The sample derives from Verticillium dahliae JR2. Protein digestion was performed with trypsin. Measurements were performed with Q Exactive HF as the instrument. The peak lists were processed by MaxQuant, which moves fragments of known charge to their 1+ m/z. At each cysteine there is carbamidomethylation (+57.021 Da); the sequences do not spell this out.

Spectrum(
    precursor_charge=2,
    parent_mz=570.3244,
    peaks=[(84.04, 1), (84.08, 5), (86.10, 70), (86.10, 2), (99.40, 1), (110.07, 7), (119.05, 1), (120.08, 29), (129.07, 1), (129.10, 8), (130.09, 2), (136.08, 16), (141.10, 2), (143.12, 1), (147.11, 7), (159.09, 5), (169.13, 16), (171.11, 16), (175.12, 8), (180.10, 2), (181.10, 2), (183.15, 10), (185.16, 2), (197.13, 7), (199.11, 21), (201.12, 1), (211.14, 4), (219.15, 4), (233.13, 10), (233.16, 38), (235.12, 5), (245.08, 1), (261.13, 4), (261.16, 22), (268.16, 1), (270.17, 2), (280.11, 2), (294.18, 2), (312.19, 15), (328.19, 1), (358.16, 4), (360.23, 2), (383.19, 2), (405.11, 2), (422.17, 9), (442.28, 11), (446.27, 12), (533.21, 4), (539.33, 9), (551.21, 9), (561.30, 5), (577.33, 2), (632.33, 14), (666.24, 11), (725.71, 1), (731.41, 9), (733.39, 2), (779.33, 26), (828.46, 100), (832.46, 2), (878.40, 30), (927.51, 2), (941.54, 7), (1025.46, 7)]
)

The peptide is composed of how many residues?
Residue count: 11.

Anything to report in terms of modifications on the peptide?
No modification to report.

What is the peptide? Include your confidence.
TPIPVADLASR [high]

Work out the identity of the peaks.
y8 = 828.46; immonium L/I = 86.10; b2 = 199.11; PV-CO internal = 169.13; a2 = 171.11; b3 = 312.19; y6 = 632.33; y4 = 446.27; PI-CO internal = 183.15; y7 = 731.41; y1 = 175.12; PV internal = 197.13; y9 = 941.54; y5 = 561.30; PI internal = 211.14; b3-H2O = 294.18; PVAD internal = 383.19; b2-H2O = 181.10; PVA internal = 268.16

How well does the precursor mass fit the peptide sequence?
Computed m/z 570.3246, giving -0.3 ppm error.

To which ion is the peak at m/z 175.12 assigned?
m/z 175.12 is assigned as y1, that is, the last residue (R), charge 1+.

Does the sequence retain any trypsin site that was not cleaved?
None present.